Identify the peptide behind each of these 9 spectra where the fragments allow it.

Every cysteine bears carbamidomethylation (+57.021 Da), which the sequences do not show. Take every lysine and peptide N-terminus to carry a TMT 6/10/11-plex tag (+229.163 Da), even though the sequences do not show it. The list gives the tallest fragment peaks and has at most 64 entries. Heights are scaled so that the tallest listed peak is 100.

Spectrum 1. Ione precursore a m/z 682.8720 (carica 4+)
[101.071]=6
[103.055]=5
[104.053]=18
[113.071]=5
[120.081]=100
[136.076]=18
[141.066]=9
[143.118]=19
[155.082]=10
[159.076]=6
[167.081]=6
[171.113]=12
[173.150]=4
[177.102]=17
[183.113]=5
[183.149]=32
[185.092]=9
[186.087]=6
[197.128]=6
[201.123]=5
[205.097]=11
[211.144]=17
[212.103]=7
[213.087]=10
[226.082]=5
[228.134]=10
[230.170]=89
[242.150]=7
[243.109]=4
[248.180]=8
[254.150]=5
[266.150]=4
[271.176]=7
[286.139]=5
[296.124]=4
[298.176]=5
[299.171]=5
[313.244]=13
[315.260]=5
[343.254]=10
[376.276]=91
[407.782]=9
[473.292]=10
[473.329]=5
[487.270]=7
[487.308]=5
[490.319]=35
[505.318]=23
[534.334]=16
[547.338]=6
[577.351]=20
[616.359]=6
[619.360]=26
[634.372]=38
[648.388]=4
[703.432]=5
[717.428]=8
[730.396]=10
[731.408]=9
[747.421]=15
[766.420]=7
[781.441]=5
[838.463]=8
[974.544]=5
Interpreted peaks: nothing assigned
ID: no reliable match

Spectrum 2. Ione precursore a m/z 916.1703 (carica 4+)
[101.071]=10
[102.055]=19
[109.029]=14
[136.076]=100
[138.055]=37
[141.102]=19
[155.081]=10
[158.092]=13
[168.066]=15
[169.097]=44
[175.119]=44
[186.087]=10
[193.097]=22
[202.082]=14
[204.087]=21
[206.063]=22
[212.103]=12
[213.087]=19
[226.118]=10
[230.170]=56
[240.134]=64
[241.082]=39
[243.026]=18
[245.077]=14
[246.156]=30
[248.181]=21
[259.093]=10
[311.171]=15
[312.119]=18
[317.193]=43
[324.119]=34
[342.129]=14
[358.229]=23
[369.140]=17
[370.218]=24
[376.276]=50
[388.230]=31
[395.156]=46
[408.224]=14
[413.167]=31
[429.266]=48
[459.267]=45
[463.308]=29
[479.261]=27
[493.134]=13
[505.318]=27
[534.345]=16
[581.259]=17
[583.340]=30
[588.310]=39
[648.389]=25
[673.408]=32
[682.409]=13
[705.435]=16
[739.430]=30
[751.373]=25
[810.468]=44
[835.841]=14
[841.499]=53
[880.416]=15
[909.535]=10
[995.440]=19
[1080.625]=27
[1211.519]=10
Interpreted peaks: nothing assigned
ID: none found

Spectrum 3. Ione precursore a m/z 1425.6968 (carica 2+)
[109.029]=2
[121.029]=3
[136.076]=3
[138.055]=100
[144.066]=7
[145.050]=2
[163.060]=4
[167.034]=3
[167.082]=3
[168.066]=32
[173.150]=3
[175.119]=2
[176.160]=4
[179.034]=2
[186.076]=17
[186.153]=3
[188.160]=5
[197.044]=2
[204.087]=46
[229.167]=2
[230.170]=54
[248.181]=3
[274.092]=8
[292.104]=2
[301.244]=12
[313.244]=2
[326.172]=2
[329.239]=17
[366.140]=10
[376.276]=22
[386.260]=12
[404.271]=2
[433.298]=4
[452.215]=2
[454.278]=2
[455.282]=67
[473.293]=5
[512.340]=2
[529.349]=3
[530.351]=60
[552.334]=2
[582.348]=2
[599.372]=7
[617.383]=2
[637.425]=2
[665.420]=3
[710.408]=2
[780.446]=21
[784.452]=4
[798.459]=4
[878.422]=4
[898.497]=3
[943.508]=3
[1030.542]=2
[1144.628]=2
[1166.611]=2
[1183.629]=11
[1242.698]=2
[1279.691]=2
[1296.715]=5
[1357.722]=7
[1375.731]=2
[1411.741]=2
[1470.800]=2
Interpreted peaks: nothing assigned
ID: no peptide assigned

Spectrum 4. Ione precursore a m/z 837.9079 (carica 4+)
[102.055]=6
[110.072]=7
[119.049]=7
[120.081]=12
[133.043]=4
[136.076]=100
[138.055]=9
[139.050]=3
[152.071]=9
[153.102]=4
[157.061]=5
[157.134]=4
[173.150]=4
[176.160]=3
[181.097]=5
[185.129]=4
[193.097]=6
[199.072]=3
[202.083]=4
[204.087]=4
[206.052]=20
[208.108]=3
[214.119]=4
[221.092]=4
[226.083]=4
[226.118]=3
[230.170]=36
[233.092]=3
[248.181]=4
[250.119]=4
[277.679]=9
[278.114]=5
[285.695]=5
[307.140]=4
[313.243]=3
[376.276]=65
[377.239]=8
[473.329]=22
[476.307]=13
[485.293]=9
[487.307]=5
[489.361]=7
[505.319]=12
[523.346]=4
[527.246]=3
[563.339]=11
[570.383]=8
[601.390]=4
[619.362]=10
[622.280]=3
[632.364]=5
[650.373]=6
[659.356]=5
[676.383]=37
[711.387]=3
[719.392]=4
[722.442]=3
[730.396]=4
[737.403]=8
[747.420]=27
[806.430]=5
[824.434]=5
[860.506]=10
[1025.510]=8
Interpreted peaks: nothing assigned
ID: unassigned

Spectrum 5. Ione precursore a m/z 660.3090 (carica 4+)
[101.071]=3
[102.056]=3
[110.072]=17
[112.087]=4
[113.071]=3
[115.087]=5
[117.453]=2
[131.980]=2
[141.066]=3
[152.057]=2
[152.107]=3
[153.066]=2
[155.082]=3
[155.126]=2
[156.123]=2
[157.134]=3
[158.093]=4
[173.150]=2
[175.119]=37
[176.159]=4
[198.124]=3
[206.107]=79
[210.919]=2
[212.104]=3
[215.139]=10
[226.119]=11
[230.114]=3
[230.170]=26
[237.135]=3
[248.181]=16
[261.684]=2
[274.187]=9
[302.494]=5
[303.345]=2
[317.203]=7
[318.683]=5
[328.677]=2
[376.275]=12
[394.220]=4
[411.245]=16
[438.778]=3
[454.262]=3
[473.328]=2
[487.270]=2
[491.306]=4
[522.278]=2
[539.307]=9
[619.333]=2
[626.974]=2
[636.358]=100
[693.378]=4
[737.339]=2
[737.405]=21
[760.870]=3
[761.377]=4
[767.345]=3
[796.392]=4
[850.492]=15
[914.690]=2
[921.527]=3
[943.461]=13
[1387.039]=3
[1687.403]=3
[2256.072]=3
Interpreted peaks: nothing assigned
ID: not identified

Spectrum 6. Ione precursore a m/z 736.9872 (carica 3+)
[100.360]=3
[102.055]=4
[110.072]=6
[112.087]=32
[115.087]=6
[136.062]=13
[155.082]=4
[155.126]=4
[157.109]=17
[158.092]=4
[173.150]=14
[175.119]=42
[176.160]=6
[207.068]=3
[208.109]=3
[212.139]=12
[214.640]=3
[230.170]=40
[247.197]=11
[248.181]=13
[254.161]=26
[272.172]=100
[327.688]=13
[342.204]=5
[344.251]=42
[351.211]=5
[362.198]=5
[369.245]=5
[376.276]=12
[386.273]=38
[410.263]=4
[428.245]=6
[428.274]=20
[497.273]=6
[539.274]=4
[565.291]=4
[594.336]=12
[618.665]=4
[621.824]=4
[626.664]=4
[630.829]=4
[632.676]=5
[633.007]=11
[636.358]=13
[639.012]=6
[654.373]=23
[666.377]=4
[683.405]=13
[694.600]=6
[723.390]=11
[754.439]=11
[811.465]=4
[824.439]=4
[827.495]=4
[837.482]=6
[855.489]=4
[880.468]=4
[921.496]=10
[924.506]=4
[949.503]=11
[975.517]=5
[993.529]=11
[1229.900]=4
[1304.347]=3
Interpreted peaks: nothing assigned
ID: none found

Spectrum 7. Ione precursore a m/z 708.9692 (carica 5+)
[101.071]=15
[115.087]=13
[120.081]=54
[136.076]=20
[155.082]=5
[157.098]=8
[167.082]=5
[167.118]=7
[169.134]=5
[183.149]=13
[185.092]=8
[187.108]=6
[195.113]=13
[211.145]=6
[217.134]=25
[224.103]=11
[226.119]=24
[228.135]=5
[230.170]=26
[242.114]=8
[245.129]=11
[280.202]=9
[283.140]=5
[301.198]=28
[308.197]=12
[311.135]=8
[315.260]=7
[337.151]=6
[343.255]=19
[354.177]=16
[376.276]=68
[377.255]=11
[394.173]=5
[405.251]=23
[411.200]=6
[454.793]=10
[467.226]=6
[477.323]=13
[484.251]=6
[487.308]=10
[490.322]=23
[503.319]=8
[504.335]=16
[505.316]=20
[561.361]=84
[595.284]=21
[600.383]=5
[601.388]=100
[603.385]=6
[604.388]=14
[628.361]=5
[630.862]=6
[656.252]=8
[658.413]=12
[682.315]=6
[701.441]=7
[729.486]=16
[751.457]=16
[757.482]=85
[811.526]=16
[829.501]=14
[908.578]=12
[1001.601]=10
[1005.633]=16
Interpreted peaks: nothing assigned
ID: unknown

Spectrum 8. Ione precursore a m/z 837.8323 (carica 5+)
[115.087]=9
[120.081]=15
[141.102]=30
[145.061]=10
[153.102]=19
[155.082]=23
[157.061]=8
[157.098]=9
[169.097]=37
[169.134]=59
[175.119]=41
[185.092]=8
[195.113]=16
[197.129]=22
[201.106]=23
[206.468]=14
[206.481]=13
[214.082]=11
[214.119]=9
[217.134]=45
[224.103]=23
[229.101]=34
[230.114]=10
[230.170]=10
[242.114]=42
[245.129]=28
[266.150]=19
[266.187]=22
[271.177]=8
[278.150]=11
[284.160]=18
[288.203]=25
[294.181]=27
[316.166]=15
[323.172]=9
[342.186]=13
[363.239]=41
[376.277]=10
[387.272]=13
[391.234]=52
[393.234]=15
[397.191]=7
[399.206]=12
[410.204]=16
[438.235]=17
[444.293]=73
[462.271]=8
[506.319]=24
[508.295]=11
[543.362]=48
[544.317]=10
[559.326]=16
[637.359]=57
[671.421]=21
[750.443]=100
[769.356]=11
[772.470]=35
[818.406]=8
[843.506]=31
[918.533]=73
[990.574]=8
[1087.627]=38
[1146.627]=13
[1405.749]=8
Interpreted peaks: nothing assigned
ID: unassigned

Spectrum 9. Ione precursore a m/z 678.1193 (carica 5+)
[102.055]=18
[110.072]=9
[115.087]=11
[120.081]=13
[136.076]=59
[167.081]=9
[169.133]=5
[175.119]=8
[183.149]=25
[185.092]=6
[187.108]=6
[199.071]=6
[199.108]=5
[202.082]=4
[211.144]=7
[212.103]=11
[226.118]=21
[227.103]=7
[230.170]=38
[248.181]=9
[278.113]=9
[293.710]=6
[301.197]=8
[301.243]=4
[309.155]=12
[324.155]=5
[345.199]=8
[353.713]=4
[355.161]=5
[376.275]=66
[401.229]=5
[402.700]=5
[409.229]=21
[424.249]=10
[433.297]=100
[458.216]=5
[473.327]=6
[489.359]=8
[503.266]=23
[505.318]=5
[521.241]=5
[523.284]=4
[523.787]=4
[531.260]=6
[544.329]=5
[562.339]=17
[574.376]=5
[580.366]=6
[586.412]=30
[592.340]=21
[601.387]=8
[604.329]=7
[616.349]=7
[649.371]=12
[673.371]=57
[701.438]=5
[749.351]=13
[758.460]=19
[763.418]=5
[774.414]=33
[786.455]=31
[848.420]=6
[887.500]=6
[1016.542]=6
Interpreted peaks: nothing assigned
ID: unassigned

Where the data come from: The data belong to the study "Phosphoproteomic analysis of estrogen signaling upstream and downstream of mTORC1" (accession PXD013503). The sample derives from Homo sapiens. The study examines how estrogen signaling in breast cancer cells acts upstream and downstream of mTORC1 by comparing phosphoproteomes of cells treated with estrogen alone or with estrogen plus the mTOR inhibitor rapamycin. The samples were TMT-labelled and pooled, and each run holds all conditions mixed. What were the spectra measured on? Q Exactive.